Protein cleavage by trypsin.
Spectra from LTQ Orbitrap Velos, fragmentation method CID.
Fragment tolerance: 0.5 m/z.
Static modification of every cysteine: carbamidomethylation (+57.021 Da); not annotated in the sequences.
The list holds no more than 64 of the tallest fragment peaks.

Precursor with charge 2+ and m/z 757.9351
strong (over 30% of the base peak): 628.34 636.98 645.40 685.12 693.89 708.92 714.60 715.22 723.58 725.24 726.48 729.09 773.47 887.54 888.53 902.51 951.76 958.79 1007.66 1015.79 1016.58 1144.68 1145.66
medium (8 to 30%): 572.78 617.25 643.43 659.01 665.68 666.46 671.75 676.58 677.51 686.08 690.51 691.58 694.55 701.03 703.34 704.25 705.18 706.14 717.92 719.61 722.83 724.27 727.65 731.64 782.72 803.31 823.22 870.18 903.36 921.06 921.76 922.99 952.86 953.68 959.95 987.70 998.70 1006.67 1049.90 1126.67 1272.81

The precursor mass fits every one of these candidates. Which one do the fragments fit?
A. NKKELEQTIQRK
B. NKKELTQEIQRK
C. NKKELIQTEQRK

Answer: A
Match counts for b and y ions: 11 for A, 9 for B and 9 for C.

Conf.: almost certain
Peak annotations:
  1015.79 y_8
  636.98 y_10++
  1144.68 y_9
  773.47 y_6
  902.51 y_7
  1145.66 y_9 iso1
  645.40 y_5
  701.03 y_11++
  1126.67 y_9-H2O
  903.36 y_7 iso1
  1272.81 y_10